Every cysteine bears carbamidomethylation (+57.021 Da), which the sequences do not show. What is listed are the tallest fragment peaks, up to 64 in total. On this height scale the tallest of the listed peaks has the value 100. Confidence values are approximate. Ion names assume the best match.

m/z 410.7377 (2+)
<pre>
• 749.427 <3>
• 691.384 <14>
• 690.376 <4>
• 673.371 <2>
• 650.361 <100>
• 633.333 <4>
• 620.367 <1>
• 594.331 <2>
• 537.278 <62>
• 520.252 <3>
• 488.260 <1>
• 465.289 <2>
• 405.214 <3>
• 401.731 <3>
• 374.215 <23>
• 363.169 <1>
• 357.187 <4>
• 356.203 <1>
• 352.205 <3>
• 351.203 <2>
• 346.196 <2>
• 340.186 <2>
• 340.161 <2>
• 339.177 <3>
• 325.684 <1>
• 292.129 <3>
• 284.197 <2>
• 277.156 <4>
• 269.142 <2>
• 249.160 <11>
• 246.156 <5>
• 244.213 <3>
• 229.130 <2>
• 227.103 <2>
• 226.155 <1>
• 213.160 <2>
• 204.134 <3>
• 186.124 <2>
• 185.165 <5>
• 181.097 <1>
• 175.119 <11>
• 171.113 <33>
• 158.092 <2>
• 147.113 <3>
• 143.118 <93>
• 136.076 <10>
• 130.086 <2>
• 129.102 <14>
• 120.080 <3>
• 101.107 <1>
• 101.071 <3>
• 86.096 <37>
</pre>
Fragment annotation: Imm-L/I 86.10, Imm-Q 101.07, Imm-Y 136.08, a2 143.12, y1-NH3 158.09, b2 171.11, y1 175.12, internal-VL-CO 185.17, internal-VL 213.16, y2-NH3 229.13, y2 246.16, internal-LY-CO 249.16, y4^2 269.14, internal-LY 277.16, b3 284.20, internal-YQ 292.13, y5^2 325.68, y3-H2O 356.20, y3-NH3 357.19, internal-YQA 363.17, y3 374.22, precursor-H2O^2 401.73, internal-LYQ 405.21, y4-NH3 520.25, y4 537.28, y5-NH3 633.33, y5 650.36, y6 749.43
Top hit: AVLYQAR, confident
Mods: none
Chemical formula: C37H61N11O10
Bonds covered: 6 of 6
Observed mass: 819.461 Da
Residues whose order the peaks leave open: none

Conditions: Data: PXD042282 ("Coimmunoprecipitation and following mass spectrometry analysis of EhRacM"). In terms of species, the sample is from Entamoeba histolytica HM-1:IMSS. The sample: strain: HM-1:IMSS; material: trophozoites; genotype: empty vector (pEhEx-HA mock); treatment: DSP crosslinking; medium: BIS medium; extract: anti-HA co-immunoprecipitation eluate. The digestion used trypsin. Acquisition was done on Orbitrap Fusion Lumos.